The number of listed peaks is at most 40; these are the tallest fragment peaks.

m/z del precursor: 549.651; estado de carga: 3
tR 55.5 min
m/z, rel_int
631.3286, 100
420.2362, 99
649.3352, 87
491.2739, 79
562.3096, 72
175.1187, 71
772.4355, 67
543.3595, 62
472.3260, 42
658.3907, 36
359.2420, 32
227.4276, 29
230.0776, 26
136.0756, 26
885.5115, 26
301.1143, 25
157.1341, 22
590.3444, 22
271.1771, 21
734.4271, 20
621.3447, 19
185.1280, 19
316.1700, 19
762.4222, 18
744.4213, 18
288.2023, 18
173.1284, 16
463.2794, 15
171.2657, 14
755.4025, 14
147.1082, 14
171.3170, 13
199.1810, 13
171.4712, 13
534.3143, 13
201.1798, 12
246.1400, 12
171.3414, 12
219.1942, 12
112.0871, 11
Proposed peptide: [iTRAQ8plex]-DAASLLNDALAIR, 0.99
Modified residues: an iTRAQ 8-plex tag on the N-terminus
Elemental formula: C64[13C]7H123N20[15N]O23
Theoretical neutral mass: 1645.9306 Da
Matched intensity: 80%
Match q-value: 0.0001
Neutral mass: 1645.931 Da
Order not shown by the fragments: none
Identified fragments:
y1+ 175.1187
y2+ 288.2023
y3+ 359.2420
y4+ 472.3260
y5+ 543.3595
y6+ 658.3907
y7+ 772.4355
y8+ 885.5115
b1+ 420.2362
b2+ 491.2739
b3+ 562.3096
b4+ 649.3352
b5+ 762.4222
y2-NH3+ 271.1771
y7-NH3+ 755.4025
b4-H2O+ 631.3286
b5-H2O+ 744.4213
a2+ 463.2794
a3+ 534.3143
a4+ 621.3447
internal-AL-CO 157.1341
internal-AL 185.1280
internal-ND 230.0776
internal-NDA 301.1143
immonium R-NH3 112.0871

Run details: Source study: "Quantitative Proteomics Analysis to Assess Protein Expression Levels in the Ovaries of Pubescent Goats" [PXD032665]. Biological source: Capra hircus. Conditions of this sample: strain: Anhui white goat; material: ovary; itraq mix: prepubertal and pubertal ovaries. Protease for the digest: trypsin. Spectra from Q Exactive HF.